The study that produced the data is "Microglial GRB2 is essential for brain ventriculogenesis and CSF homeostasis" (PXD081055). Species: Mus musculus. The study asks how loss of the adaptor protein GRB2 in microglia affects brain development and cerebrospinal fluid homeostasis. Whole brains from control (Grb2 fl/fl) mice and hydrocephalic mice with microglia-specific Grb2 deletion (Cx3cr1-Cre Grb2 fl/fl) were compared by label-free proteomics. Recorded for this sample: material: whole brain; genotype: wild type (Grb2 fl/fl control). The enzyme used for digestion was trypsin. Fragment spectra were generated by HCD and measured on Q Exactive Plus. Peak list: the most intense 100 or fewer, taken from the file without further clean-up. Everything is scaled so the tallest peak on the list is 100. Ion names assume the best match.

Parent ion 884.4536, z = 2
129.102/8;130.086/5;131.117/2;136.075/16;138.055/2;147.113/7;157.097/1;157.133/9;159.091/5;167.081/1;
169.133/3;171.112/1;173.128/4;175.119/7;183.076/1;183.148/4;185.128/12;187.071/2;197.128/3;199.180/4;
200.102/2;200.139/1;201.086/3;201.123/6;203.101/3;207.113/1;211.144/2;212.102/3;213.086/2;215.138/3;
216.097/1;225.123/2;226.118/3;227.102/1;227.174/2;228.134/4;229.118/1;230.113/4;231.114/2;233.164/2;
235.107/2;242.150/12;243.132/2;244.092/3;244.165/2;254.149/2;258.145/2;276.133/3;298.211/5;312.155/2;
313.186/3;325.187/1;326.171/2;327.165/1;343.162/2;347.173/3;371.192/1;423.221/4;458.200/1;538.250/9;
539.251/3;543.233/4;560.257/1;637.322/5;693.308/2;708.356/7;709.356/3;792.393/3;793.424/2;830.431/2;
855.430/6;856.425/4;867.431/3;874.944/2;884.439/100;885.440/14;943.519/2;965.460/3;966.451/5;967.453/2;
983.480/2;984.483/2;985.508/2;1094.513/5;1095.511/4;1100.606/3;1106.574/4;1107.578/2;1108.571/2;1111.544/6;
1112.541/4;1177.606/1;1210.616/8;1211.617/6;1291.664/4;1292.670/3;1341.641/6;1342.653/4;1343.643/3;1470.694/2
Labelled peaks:
- y1 +K, 147.11
- y3 +FE, 423.22
- y4 +D, 538.25
- y5 +V, 637.32
- y6 +A, 708.36
- y7 +F, 855.43
- y8 +Q, 983.48
- y9 +Q, 1111.54
- y10 +V, 1210.62
- y11 +M, 1341.64
- y12 +Q[Deamidated], 1470.69
- y13(2+) +L, 792.39
- b2 +AL, 185.13
- b3 +L, 298.21
- y1-H2O, 129.10
- y1-NH3, 130.09
- y2-H2O, 258.15
- y8-H2O, 965.46
- y8-NH3, 966.45
- y9-NH3, 1094.51
- a2, 157.13
- internal QFA, 347.17
- y4 isotope, 539.25
- y6 isotope, 709.36
- y7 isotope, 856.43
- y8-NH3 isotope, 967.45
- y8 isotope, 984.48
- y9-NH3 isotope, 1095.51
- y9 isotope, 1112.54
- y10 isotope, 1211.62
- y11 isotope, 1342.65
Top candidate: ALLQ[Deamidated]MVQQFAVDFEK
Match probability: 99%
Molecular formula: C81H126N18O24S | Theoretical neutral mass: 1766.8913 Da | Error: +0.8 ppm | Bonds covered: 12 of 14 | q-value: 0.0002 | Measured neutral mass: 1766.893 Da | Order taken from the database: A1-L2, F13-E14